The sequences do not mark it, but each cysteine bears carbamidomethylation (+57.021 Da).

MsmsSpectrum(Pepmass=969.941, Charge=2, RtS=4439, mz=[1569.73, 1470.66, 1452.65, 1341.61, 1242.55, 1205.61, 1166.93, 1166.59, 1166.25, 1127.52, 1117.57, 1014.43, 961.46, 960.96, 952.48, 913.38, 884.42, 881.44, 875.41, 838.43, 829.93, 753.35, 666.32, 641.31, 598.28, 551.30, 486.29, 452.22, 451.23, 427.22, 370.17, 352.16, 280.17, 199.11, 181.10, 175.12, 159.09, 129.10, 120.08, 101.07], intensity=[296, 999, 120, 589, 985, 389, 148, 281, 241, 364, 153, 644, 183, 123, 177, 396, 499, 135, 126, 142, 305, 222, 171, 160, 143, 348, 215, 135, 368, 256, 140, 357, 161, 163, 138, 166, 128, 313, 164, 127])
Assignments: y(1) (175.12); y(5) (551.30); y(6) (666.32); y(7) (753.35); y(8) (913.38); y(9) (1014.43); y(10) (1127.52); y(11) (1242.55); y(12) (1341.61); y(13) (1470.66); y(14) (1569.73); y(16)²⁺ (884.42); b(4) (370.17); b(6) (598.28); y(13)-H2O (1452.65); y(16)-H2O²⁺ (875.41); b(4)-H2O (352.16); b(5)-H2O (451.23); b(5)-NH3 (452.22); internal PT-H2O (181.10); internal PT (199.11); internal PTVE (427.22); internal PTVEVD (641.31); imm F (120.08)
Ranking:
* GNPTVEVDLTCSDGTFAR (prob. 90%)
Molecular formula: C80H127N23O31S
Monoisotopic mass: 1937.8789 Da
Cleavages seen: 12 of 17
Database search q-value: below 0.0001

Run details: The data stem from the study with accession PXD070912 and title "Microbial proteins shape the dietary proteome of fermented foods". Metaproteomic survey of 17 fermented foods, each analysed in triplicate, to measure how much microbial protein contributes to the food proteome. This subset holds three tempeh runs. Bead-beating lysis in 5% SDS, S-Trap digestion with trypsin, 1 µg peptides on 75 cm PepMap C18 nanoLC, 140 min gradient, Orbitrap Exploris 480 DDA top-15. Sample conditions: material: tempeh; extract: SDS lysate, S-Trap tryptic peptides. Proteins were cut into peptides with trypsin. MS/MS on Orbitrap Exploris 480, fragmentation by HCD.